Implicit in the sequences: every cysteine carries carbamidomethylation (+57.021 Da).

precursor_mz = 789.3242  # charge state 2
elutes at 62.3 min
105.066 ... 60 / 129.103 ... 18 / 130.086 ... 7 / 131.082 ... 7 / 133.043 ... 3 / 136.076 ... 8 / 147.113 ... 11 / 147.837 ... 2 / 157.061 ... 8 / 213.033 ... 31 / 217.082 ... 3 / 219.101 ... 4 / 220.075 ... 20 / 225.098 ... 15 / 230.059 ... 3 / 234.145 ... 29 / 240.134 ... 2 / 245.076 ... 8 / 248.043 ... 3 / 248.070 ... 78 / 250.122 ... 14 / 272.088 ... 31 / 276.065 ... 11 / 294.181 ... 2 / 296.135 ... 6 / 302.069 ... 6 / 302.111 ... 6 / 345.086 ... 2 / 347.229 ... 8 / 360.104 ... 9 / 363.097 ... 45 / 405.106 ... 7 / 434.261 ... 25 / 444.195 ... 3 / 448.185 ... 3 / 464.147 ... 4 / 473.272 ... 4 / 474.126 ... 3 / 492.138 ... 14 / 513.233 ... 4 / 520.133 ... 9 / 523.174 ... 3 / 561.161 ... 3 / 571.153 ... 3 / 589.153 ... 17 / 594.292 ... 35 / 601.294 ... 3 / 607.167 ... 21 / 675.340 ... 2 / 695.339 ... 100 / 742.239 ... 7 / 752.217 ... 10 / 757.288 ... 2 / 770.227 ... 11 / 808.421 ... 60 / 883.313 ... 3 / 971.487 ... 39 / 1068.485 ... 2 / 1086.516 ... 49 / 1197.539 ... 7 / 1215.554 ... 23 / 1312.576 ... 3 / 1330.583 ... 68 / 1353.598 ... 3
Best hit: SCDEDYITCSLSK, probability 0.99
Calculated mass: 1576.6385 Da
Error: -3.0 ppm
Explained intensity: 77%
Bond coverage: 11 of 12
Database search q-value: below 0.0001
Observed mass: 1576.634 Da
Order not fixed by the main ion series: S1-C2
Assigned peaks:
ion	m/z
y_6	695.339
b_2	248.070
y_11	1330.583
y_7	808.421
y_9	1086.516
b_3	363.097
y_8	971.487
y_5	594.292
y_2	234.145
y_4	434.261
y_10	1215.554
b_5	607.167
a_2	220.075
y_1-H2O	129.103
b_5-H2O	589.153
b_4	492.138
int(CD)	276.065
b_6	770.227
y_1	147.113
b_6-H2O	752.217
int(DED)	360.104
int(CDED)	520.133
y_3	347.229
immonium Y	136.076
int(DE)	245.076
int(CDE)	405.106
y_10-H2O	1197.539
a_6	742.239
y_1-NH3	130.086
a_4	464.147
b_7	883.313
y_11-H2O	1312.576
int(DE-CO)	217.082
int(CSLS)	448.185
immonium C(cam)	133.043
b_4-H2O	474.126
b_2-H2O	230.059
b_3-H2O	345.086

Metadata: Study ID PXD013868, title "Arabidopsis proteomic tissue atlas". The sample was taken from Arabidopsis thaliana. Proteins were cut into peptides with trypsin. Tandem mass spectra were obtained on Q Exactive HF by means of HCD fragmentation.